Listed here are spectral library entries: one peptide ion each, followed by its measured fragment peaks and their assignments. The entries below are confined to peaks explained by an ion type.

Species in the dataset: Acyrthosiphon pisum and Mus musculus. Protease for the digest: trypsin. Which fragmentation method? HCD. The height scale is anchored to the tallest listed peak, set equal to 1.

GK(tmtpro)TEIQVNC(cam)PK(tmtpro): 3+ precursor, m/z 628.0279
<peaks>
548.373|1.000 <y2>
822.446|0.243 <y4>
451.320|0.223 <y1>
708.404|0.202 <y3>
720.421|0.171 <b4>
921.515|0.101 <y5>
833.505|0.094 <b5>
274.690|0.090 <y2^2>
702.411|0.076 <b4-H2O>
481.286|0.075 <b6^2>
490.331|0.073 <b2>
961.564|0.072 <b6>
360.714|0.061 <b4^2>
305.214|0.060 <tag ion>
351.709|0.052 <b4-H2O^2>
530.820|0.051 <b7^2>
805.420|0.051 <y4-NH3>
805.510|0.048 <a5>
417.256|0.048 <b5^2>
242.150|0.043 <int. IQ>
231.098|0.042 <int. TE>
573.368|0.036 <b3-H2O>
591.379|0.035 <b3>
692.426|0.035 <a4>
472.280|0.035 <b6-H2O^2>
275.081|0.034 <int. NC(cam)>
354.706|0.032 <y3^2>
287.188|0.031 <b3-H2O^2>
1060.633|0.027 <b7>
587.841|0.024 <b8^2>
</peaks>
Confidence in the match: firm, 99%